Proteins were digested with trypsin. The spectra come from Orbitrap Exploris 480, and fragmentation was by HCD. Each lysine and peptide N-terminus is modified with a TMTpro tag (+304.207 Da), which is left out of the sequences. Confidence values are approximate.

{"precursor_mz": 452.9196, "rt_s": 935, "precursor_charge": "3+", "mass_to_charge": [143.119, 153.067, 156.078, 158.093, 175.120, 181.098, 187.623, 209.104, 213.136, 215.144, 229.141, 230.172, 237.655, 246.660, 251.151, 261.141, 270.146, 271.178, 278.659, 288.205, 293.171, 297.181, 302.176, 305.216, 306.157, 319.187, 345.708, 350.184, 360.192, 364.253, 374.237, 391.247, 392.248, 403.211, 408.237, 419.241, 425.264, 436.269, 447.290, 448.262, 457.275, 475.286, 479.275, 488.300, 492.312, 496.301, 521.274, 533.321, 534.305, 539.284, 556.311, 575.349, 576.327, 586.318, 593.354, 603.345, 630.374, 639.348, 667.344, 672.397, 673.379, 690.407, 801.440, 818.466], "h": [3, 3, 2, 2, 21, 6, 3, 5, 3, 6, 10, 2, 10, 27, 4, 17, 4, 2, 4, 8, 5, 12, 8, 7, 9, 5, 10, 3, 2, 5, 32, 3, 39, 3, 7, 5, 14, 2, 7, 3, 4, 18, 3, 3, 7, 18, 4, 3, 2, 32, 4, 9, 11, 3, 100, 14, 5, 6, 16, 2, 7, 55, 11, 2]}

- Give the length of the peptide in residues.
  The peptide is 9 residues long.

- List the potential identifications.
  SM[Oxidation]QPPAHLR (0.99)

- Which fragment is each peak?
  158.093 y1-NH3
175.120 y1
209.104 int AH
213.136 y3^2
251.151 int HL
271.178 y2-NH3
288.205 y2
297.181 y5^2
305.216 whole tag
306.157 int PAH
345.708 y6^2
364.253 a1
392.248 b1
403.211 int PPAH
408.237 y3-NH3
419.241 int PAHL
425.264 y3
475.286 b2-CH4SO
479.275 y4-NH3
496.301 y4
521.274 b2-H2O
539.284 b2
576.327 y5-NH3
593.354 y5
603.345 b3-CH4SO
639.348 a3
667.344 b3
673.379 y6-NH3
690.407 y6
801.440 y7-NH3
818.466 y7

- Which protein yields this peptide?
  LIM zinc-binding domain-containing Nebulette (Nebl, Q9DC07), residues 205 to 213.

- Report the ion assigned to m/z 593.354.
  At m/z 593.354: y5, corresponding to the last 5 residues (PAHLR), charge 1+.